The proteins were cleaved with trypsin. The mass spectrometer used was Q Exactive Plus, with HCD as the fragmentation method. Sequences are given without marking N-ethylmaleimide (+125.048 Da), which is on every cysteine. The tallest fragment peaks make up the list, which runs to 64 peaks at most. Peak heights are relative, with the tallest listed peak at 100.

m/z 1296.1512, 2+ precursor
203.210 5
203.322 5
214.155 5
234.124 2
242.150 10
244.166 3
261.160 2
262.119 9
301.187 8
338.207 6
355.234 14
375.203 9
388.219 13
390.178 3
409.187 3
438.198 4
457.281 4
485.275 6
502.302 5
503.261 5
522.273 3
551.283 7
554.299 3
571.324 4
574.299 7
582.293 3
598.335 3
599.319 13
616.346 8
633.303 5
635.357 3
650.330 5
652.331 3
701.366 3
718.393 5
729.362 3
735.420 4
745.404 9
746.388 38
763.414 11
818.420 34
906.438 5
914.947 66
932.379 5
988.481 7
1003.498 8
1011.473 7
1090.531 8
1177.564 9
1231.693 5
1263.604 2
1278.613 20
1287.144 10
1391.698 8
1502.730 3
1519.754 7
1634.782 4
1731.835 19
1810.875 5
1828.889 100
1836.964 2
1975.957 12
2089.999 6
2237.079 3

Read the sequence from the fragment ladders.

A precursor at m/z 1296.1512 with charge 2+ means a neutral mass of 2590.288 Da.

With water plus a proton (19.018) as the starting point, the y ladder from the C-terminus reads:
y2 244.166: +225.148 = a mass that would fit K + P
y3 301.187: +57.021 = G
y4 388.219: +87.032 = S
y5 574.299: +186.080 = W
y7 818.420: +244.121 = a mass that would fit F + P, or L/I + M
y9 1003.498: +185.078 = a mass that would fit A + N, or G + Q
y10 1090.531: +87.033 = S
y11 1177.564: +87.033 = S
y12 1278.613: +101.049 = T
y13 1391.698: +113.085 = L/I
y14 1519.754: +128.056 = Q
y15 1634.782: +115.028 = D
y16 1731.835: +97.053 = P
y17 1828.889: +97.054 = P
y18 1975.957: +147.068 = F
y19 2089.999: +114.042 = N
y20 2237.079: +147.080 = F
Subtract the last y ion from the whole peptide (MH+): 354.22 = a stretch that the mass alone does not identify

We read the b series from the N-terminus, starting from a proton (1.007):
b2 242.150: +241.143 = a mass that would fit L/I + Q
b3 355.234: +113.084 = L/I
b4 502.302: +147.068 = F
b5 616.346: +114.044 = N
b6 763.414: +147.068 = F

The steps fix [241.143]LFNFPPDQLTSS[185.078][244.121]WSG[225.148], where a mass stands for residues that they leave open. Leu and Ile weigh the same, so both are written L.

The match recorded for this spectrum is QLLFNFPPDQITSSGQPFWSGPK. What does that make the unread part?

QL weighs 241.143, for the gap of 241.143.
GQ weighs 185.080, for the gap of 185.078.
PF weighs 244.121, for the gap of 244.121.
PK weighs 225.148, for the gap of 225.148.
Its calculated mass is 2590.286 Da, and the precursor gives 2590.288.

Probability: 99%
Assigned peaks: 244.166 y2 | 301.187 y3 | 388.219 y4 | 574.299 y5 | 818.420 y7 | 1003.498 y9 | 1090.531 y10 | 1177.564 y11 | 1278.613 y12 | 1391.698 y13 | 1519.754 y14 | 1634.782 y15 | 1731.835 y16 | 1828.889 y17 | 914.947 y17++ | 1975.957 y18 | 988.481 y18++ | 2089.999 y19 | 2237.079 y20 | 242.150 b2 | 355.234 b3 | 502.302 b4 | 616.346 b5 | 763.414 b6 | 1502.730 y14-NH3 | 1810.875 y17-H2O | 906.438 y17-NH3++ | 338.207 b3-NH3 | 485.275 b4-NH3 | 598.335 b5-H2O | 599.319 b5-NH3 | 745.404 b6-H2O | 746.388 b6-NH3 | 214.155 a2 | 735.420 a6 | 1287.144 p-H2O++ | 234.124 internal FN-CO | 261.160 internal LF | 262.119 internal FN | 375.203 internal LFN | 409.187 internal FNF | 438.198 internal PPDQ | 522.273 internal LFNF | 551.283 internal PPDQI | 652.331 internal PPDQIT